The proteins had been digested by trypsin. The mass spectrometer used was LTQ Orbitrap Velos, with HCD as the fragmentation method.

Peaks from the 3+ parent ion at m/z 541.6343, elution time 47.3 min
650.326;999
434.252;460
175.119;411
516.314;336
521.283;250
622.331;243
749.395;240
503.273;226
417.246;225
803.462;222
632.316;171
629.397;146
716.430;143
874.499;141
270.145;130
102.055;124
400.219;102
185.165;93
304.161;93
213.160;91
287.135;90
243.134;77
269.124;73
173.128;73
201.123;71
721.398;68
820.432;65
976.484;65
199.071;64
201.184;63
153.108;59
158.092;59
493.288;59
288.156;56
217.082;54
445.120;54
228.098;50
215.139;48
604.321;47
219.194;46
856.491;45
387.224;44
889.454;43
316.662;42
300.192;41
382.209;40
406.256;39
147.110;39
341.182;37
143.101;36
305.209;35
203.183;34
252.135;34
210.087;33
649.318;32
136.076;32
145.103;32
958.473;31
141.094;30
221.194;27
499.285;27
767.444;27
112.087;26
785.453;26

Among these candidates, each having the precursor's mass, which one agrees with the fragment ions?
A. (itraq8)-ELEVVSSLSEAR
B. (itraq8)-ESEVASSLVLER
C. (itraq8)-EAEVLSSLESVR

The answer is B, (itraq8)-ESEVASSLVLER.

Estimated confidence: 0.99
Interpreted peaks: imm. E 102.055, imm. R-NH3 112.087, y1-NH3 158.092, internal SL-CO 173.128, y1 175.119, internal LV-CO 185.165, internal SE-H2O 199.071, internal SL 201.123, internal LV 213.160, internal LE-CO 215.139, internal SE 217.082, internal LE 243.134, internal SSL-H2O 270.145, y2-NH3 287.135, internal SSL 288.156, internal SLV 300.192, y2 304.161, tag ion 305.209, internal SSLV 387.224, y3-NH3 400.219, a1 406.256, y3 417.246, b1 434.252, a2 493.288, y4-NH3 499.285, b2-H2O 503.273, y4 516.314, b2 521.283, a3 622.331, y5 629.397, b3-H2O 632.316, b3 650.326, y6 716.430, a4 721.398, b4 749.395, y7-H2O 785.453, y7 803.462, b5 820.432, y8-H2O 856.491, y8 874.499, b6-H2O 889.454, b7-H2O 976.484